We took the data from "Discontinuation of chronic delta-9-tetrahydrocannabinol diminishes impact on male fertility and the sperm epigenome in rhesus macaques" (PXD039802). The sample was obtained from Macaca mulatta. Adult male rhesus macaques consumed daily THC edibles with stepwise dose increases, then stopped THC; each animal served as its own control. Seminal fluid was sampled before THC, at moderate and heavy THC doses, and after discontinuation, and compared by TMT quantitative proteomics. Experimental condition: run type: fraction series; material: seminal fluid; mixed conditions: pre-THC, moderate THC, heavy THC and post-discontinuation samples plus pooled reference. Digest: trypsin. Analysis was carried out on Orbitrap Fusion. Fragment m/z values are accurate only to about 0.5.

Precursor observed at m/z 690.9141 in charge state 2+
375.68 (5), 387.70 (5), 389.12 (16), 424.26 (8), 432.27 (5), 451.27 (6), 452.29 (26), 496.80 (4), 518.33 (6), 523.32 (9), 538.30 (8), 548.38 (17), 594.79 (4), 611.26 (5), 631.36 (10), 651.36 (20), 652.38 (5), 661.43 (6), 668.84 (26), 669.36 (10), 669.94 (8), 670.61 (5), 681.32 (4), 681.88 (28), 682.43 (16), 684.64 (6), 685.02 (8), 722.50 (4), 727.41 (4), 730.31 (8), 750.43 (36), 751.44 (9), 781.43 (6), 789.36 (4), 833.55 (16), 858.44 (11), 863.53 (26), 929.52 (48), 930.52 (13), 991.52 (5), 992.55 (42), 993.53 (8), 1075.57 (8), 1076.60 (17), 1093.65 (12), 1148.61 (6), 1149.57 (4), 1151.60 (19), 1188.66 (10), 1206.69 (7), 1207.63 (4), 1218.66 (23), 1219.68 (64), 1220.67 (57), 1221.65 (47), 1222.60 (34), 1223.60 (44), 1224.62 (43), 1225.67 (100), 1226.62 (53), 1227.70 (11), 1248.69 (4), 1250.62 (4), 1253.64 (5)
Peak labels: y8 at 929.52, b6 at 992.55, b4 at 750.43, precursor-H2O 2+ at 681.88, b1 at 452.29, b5 at 863.53, b3 at 651.36, b7-NH3 at 1076.60, y3 at 389.12, y8 M+1 at 930.52, b7 at 1093.65, y7 at 858.44, b8-H2O at 1188.66, y5 at 631.36, b2 at 523.32, b4 M+1 at 751.44, a1 at 424.26, b6 M+1 at 993.53, b7-H2O at 1075.57, y6 at 730.31, b8 at 1206.69, y4 at 518.33, b3 M+1 at 652.38, a4 at 722.50, b8 M+1 at 1207.63
Proposed sequence: (+304.21)-FAQVLETLR [0.99]
Theoretical neutral mass: 1379.8097 Da | Cleavages seen: 8 of 8 | Organism: Macaca mulatta | Measured neutral mass: 1379.814 Da | Residues whose order the peaks leave open: none